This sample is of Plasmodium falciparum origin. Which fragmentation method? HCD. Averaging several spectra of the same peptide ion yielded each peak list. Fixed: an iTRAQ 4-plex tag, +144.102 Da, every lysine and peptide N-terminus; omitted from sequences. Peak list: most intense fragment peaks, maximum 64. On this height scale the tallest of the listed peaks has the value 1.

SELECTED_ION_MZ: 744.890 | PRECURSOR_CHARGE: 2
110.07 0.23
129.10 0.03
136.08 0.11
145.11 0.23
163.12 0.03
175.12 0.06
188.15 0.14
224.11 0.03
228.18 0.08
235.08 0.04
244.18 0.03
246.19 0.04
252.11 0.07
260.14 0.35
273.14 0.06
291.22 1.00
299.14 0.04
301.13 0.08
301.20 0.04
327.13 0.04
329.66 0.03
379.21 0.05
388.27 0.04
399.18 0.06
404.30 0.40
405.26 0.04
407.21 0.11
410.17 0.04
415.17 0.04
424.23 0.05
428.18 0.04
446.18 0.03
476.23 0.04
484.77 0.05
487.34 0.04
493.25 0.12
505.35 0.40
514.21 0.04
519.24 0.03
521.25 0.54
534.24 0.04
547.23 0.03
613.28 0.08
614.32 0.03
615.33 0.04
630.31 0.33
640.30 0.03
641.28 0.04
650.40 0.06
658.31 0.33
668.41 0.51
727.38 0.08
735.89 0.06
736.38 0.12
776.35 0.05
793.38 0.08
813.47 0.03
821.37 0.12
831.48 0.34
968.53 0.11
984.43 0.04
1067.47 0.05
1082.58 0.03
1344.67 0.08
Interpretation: DFNHYYTLK - 99%
Elemental formula: C65[13C]6H101N15[15N]2O18
Bonds covered: 8 of 8
Protein: Merozoite surface protein 1 (MSP1, Q8I0U8)
Location: 584-592
Order not fixed by the main ion series: none
Labelled peaks: y1 = 291.22; y2 = 404.30; y3 = 505.35; y4 = 668.41; y5 = 831.48; y6 = 968.53; y6^2+ = 484.77; y7 = 1082.58; y8^2+ = 615.33; b1 = 260.14; b2 = 407.21; b3 = 521.25; b4 = 658.31; b4^2+ = 329.66; b5 = 821.37; b6 = 984.43; y3-18 = 487.34; y4-18 = 650.40; y5-18 = 813.47; b4-18 = 640.30; b4-17 = 641.28; b7-18 = 1067.47; b7-18^2+ = 534.24; a2 = 379.21; a3 = 493.25; a4 = 630.31; a5 = 793.38; parent-18^2+ = 735.89; parent-17^2+ = 736.38; int. NH-28 = 224.11; int. NH = 252.11; int. HY-28 = 273.14; int. YY-28 = 299.14; int. HY = 301.13; int. YY = 327.13; int. FNH = 399.18; int. YYT-18 = 410.17; int. NHY = 415.17; int. YYT = 428.18; imm. H = 110.07; imm. Y = 136.08; cleaved tag = 145.11